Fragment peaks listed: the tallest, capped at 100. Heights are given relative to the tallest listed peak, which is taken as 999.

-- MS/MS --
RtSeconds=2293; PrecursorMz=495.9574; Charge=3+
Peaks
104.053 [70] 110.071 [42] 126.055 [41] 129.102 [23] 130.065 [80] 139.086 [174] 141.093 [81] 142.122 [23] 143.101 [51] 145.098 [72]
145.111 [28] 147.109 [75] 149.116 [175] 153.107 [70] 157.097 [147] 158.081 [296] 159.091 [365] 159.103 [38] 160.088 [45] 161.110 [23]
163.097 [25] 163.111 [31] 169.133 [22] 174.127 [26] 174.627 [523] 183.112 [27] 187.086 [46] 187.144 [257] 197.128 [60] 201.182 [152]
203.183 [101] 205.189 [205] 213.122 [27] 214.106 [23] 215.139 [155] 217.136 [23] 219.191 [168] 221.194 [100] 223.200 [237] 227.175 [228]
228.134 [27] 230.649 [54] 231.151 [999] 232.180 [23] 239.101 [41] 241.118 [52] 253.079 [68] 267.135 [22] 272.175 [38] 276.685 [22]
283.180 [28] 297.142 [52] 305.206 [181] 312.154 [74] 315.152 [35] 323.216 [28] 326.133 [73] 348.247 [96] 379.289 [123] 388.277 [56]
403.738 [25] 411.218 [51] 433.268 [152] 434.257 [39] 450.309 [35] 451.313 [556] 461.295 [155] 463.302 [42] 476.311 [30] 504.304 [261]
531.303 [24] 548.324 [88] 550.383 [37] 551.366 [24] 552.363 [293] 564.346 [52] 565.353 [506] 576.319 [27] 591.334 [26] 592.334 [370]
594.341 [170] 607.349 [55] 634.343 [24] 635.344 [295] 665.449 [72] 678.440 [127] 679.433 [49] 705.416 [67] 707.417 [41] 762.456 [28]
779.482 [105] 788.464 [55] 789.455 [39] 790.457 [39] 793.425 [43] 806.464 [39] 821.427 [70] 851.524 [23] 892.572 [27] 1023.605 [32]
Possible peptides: {"[iTRAQ8plex]-QAMWITK[iTRAQ8plex]": "99%"}
PTMs: an iTRAQ 8-plex tag on the N-terminus and an iTRAQ 8-plex tag on K7 | Bond coverage: 6 of 6 | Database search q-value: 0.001 | Neutral mass: 1484.850 Da
Peak identities:
m/z 451.313: y1
m/z 552.363: y2
m/z 276.685: y2(2+)
m/z 665.449: y3
m/z 851.524: y4
m/z 433.268: b1
m/z 504.304: b2
m/z 635.344: b3
m/z 821.427: b4
m/z 476.311: a2
m/z 607.349: a3
m/z 793.425: a4
m/z 104.053: immonium M
m/z 159.091: immonium W

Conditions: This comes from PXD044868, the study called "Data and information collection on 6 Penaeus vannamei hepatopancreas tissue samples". Organism of origin: Penaeus vannamei. Experimental condition: material: hepatopancreas; treatment: white spot syndrome virus infection; time: 12 h post infection. Protein digestion was performed with trypsin. MS used: Q Exactive HF.